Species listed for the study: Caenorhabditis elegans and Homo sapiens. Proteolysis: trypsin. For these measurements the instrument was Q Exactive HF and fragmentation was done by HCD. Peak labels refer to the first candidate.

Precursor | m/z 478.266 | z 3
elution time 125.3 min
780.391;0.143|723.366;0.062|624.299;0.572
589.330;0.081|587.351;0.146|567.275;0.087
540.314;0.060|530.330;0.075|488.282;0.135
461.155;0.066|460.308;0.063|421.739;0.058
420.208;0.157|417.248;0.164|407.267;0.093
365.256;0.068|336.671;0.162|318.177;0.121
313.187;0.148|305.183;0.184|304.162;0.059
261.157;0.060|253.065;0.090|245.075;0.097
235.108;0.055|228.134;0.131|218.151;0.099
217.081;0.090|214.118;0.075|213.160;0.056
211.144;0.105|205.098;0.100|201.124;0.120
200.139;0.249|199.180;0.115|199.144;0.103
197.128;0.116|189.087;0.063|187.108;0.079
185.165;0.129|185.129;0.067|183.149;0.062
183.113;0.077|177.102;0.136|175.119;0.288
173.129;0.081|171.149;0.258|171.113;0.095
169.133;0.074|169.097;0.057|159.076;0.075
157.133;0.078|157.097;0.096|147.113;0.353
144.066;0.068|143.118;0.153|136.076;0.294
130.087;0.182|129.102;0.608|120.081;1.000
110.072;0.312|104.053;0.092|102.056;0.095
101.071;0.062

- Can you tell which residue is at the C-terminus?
  Residue: lysine (K).

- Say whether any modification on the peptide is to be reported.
  No modification to report.

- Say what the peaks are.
  y1 +K = 147.113 | y2 +A = 218.151 | y3 +S = 305.183 | y4 +D = 420.208 | y5 +F = 567.275 | y6 +G = 624.299 | y7 +V = 723.366 | y8 +G = 780.391 | b2 +VV = 199.144 | b3 +N = 313.187 | b6 +IGG = 540.314 | y1-H2O = 129.102 | y1-NH3 = 130.087 | y2-H2O = 200.139 | y2-NH3 = 201.124 | a2 = 171.149 | internal GVG = 214.118 | internal IGG = 228.134 | F immonium = 120.081

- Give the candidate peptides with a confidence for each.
  - VVNIGGLGVGFDSAK - 99%

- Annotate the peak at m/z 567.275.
  What appears at m/z 567.275 is y5, namely the last 5 residues (FDSAK), charge 1+.